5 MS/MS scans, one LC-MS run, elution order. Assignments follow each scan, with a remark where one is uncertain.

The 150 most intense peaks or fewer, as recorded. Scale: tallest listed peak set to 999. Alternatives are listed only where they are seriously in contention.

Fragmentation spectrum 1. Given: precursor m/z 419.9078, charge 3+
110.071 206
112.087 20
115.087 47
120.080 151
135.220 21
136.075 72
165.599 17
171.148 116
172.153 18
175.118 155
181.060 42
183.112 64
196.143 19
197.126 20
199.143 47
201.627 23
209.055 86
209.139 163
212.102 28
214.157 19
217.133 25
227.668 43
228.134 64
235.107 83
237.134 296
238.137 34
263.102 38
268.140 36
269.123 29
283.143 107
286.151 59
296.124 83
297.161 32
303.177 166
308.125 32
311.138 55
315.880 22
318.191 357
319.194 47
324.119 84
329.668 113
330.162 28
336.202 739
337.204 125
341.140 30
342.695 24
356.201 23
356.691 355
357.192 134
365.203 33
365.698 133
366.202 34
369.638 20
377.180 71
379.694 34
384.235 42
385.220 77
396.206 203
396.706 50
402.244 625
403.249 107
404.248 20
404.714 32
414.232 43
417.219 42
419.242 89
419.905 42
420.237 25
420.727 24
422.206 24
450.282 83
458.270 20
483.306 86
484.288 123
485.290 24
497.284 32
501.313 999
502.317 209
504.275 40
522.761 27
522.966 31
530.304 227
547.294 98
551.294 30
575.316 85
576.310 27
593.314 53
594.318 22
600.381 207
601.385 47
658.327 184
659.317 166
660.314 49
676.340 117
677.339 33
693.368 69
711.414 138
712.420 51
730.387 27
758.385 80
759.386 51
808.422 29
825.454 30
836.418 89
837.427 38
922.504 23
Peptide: HVVPNE(-18.01)VVVQR, probability 0.90
Assignments: y4 at 501.313; b3 at 336.202; y3 at 402.244; b3-H2O at 318.191; b2 at 237.134; y4 13C at 502.317; y5 at 600.381; Imm-H at 110.071; b6 at 658.327; y2 at 303.177; a2 at 209.139; y1 at 175.118; y6 at 711.414; b3 13C at 337.204; y4-NH3 at 484.288; internal VV-CO at 171.148; b6²⁺ at 329.668; y3 13C at 403.249; b5 at 547.294; y4-H2O at 483.306; y3-NH3 at 385.220; internal VQ at 228.134; y2-NH3 at 286.151; y6 13C at 712.420; internal VV at 199.143; b3-H2O 13C at 319.194; y5 13C at 601.385; precursor-NH3³⁺ at 414.232; precursor³⁺ at 419.905; y3-H2O at 384.235; b2 13C at 238.137; y7-NH3²⁺ at 404.714; y7 at 825.454; y7-NH3 at 808.422; internal PN at 212.102; b4²⁺ at 217.133; precursor³⁺ 13C at 420.237; y4-NH3 13C at 485.290; internal VPNE(-18.01) at 422.206; y3²⁺ at 201.627; y8 at 922.504; internal VP at 197.126; Imm-R-NH3 at 112.087; internal VV-CO 13C at 172.153

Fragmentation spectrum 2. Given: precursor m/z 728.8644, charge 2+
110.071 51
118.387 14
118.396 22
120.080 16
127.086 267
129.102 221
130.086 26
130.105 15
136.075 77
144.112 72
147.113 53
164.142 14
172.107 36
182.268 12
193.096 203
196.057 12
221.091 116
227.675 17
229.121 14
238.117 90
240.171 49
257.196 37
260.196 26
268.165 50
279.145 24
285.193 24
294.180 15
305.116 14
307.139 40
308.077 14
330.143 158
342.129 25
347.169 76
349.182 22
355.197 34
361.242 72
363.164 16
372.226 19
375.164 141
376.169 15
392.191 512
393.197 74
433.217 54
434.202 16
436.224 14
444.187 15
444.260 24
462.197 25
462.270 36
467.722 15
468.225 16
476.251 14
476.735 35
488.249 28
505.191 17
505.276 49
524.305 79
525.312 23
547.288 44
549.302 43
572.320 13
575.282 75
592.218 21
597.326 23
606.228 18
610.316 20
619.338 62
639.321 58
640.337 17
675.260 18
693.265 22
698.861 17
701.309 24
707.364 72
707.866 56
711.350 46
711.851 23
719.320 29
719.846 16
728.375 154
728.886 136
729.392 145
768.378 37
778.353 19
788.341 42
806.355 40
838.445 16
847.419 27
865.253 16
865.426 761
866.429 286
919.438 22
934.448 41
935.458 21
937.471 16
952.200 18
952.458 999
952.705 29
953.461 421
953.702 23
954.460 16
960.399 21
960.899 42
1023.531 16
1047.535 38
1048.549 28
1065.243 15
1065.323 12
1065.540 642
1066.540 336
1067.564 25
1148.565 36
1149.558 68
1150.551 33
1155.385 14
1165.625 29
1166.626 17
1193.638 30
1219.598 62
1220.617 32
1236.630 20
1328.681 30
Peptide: GYK(+43.01)LSPEDYTLK, probability 0.90
Assignments: y8 at 952.458; y7 at 865.426; y9 at 1065.540; b3 at 392.191; y8 13C at 953.461; y9 13C at 1066.540; y7 13C at 866.429; y1-H2O at 129.102; a2 at 193.096; b3-NH3 at 375.164; b2 at 221.091; y4 at 524.305; Imm-Y at 136.075; b5-NH3 at 575.282; b3 13C at 393.197; y3 at 361.242; y7²⁺ at 433.217; y1 at 147.113; b4 at 505.276; y8-H2O at 934.448; y9-H2O at 1047.535; y6 at 768.378; internal K(+43.01)L-CO at 257.196; y8²⁺ at 476.735; internal PEDYTL at 719.320; b4-NH3 at 488.249; y7-H2O at 847.419; y2 at 260.196; y1-NH3 at 130.086; internal PED at 342.129; internal K(+43.01)L at 285.193; y4 13C at 525.312; y8-H2O 13C at 935.458; y10-NH3²⁺ at 610.316; y10 at 1236.630; internal PEDY at 505.191; y8 13C2 at 954.460; b3-NH3 13C at 376.169; y1-H2O 13C at 130.105

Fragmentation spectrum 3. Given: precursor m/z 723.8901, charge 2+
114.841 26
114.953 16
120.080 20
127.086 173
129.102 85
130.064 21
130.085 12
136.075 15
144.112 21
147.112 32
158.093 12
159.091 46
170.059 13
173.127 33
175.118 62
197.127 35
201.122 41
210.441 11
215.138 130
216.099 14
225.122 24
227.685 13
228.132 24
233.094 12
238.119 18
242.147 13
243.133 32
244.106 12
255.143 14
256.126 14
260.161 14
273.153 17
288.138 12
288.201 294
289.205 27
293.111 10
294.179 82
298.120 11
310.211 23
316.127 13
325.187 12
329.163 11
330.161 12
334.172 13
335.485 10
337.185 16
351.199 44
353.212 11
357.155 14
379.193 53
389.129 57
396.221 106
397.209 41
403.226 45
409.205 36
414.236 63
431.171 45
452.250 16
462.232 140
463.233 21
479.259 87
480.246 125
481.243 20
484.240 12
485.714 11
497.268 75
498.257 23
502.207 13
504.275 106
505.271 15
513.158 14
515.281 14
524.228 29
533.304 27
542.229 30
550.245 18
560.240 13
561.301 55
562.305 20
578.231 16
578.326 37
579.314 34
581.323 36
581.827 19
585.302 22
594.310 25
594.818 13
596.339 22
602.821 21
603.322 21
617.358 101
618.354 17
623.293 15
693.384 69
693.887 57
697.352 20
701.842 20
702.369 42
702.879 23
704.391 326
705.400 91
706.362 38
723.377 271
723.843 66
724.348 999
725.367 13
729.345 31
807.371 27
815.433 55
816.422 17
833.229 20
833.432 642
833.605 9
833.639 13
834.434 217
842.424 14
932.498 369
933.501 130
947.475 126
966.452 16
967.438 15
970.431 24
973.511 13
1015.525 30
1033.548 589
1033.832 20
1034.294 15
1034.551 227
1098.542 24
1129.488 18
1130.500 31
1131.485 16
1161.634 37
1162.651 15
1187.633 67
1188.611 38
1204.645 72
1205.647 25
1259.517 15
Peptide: EIK(+43.01)TVESITDIR, probability 0.90
Assignments: y7 at 833.432; y9 at 1033.548; y8 at 932.498; y6 at 704.391; y2 at 288.201; y9 13C at 1034.551; y7 13C at 834.434; a2 at 215.138; y8 13C at 933.501; b3-H2O at 396.221; y4 at 504.275; y5 at 617.358; y6 13C at 705.400; b4-H2O at 497.268; y10 at 1204.645; b3 at 414.236; y1 at 175.118; y3 at 403.226; internal TV at 201.122; b3-NH3 at 397.209; internal TV-CO at 173.127; b2 at 243.133; y2 13C at 289.205; y10 13C at 1205.647; y10-NH3²⁺ at 594.310; b2-H2O at 225.122; b4-NH3 at 498.257; b5-H2O at 596.339; y10²⁺ at 602.821; y10²⁺ 13C at 603.322; internal K(+43.01)T at 273.153; b4 at 515.281; internal K(+43.01)T-H2O at 255.143; y10-NH3²⁺ 13C at 594.818; internal TVE at 330.161; y1-NH3 at 158.093

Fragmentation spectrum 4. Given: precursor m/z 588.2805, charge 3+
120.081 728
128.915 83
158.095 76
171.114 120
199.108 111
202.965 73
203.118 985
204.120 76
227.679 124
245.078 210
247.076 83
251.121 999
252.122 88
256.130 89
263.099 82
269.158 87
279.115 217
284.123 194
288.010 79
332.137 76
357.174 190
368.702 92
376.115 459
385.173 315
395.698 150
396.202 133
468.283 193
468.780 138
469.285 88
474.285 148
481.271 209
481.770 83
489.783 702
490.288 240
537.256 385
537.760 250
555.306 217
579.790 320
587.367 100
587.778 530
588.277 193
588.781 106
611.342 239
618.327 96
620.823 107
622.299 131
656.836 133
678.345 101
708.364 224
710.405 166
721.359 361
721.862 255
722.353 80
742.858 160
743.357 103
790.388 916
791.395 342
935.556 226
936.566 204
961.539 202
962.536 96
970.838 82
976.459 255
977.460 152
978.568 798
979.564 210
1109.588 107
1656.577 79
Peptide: FMEDMMPK(+43.01)VHWLR, probability 0.90
Assignments: a2 at 251.121; y7 at 978.568; Imm-F at 120.081; y7²⁺ at 489.783; internal MED at 376.115; y7²⁺ 13C at 490.288; y4 at 611.342; b2 at 279.115; y8²⁺ at 555.306; y7 13C at 979.564; internal ED at 245.078; y7-NH3²⁺ at 481.271; y7-NH3 at 961.539; precursor³⁺ at 588.277; y5 at 710.405; y11²⁺ at 742.858; y3 at 474.285; y9²⁺ at 620.823; y8 at 1109.588; y11²⁺ 13C at 743.357; y10²⁺ at 678.345; y7-NH3 13C at 962.536; a2 13C at 252.122; internal PK(+43.01) at 269.158; y7-NH3²⁺ 13C at 481.770; internal DM at 247.076; y1-NH3 at 158.095

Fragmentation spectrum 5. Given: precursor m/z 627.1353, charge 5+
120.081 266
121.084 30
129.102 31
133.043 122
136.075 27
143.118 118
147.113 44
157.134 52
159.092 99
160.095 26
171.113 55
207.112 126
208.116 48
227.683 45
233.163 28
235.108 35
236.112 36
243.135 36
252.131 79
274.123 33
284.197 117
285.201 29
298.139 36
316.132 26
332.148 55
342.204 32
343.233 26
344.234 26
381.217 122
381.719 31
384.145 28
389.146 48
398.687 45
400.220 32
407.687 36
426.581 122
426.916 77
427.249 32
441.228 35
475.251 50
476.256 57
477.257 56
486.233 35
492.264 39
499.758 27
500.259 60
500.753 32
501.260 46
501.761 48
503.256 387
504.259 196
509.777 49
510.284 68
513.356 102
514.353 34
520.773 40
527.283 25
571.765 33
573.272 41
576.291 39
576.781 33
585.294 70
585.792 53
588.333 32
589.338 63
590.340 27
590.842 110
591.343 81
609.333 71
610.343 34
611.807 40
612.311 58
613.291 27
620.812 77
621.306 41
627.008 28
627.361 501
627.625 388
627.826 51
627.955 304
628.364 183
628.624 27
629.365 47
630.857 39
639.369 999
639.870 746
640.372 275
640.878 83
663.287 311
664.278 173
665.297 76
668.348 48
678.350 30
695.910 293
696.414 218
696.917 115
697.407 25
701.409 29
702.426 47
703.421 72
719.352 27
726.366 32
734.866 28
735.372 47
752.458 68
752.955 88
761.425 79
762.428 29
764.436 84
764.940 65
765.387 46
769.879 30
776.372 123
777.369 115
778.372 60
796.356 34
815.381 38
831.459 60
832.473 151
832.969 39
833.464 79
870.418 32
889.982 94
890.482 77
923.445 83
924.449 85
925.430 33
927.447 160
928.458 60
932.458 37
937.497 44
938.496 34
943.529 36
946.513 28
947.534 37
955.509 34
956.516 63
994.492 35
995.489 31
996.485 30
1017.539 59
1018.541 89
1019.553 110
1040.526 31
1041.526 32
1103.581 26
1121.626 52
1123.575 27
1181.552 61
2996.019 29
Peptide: KDGNASGT(-18.01)TLLEALDC(+57.02)ILPPTRPTDKPLR, probability 0.40; KDGNASGTT(-18.01)LLEALDC(+57.02)ILPPTRPTDKPLR, probability 0.40; KDGNAS(-18.01)GTTLLEALDC(+57.02)ILPPTRPTDKPLR, probability 0.05; something else, probability 0.15
Assignments for the leading candidate: y11²⁺ at 639.369; y11²⁺ 13C at 639.870; y12²⁺ at 695.910; y11²⁺ 13C2 at 640.372; y12²⁺ 13C at 696.414; b10 at 927.447; y14²⁺ at 832.473; y11³⁺ at 426.581; Imm-C(cam) at 133.043; y12²⁺ 13C2 at 696.917; y10²⁺ at 590.842; y4 at 513.356; y15²⁺ at 889.982; y13²⁺ 13C at 752.955; y11²⁺ 13C3 at 640.878; y10²⁺ 13C at 591.343; y11³⁺ 13C at 426.916; b13²⁺ at 620.812; y15²⁺ 13C at 890.482; b12²⁺ at 585.294; y13²⁺ at 752.458; b10 13C at 928.458; b13-H2O²⁺ 13C at 612.311; b12²⁺ 13C at 585.792; b14-H2O²⁺ at 668.348; internal LDC(+57.02) at 389.146; b15²⁺ 13C at 735.372; b9-H2O²⁺ at 398.687; b6 at 573.272; b11²⁺ at 520.773; b13-H2O²⁺ at 611.807; y14²⁺ 13C at 832.969; b12-H2O²⁺ at 576.291; y11-NH3²⁺ at 630.857; b9²⁺ at 407.687; b5-NH3²⁺ at 235.108; b5 at 486.233; b9-H2O at 796.356; b12-NH3²⁺ at 576.781; b11 13C at 1041.526; y11³⁺ 13C2 at 427.249; b15-NH3²⁺ at 726.366; b11 at 1040.526; b15²⁺ at 734.866; y16²⁺ at 946.513

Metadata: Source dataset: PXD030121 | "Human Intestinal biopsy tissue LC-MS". Organism(s): Homo sapiens. The sample: material: colon biopsy tissue; clinical group: severe ulcerative colitis; treatment: none (no infliximab history). Digestion protease: trypsin. Acquisition: HCD on Orbitrap Exploris 480.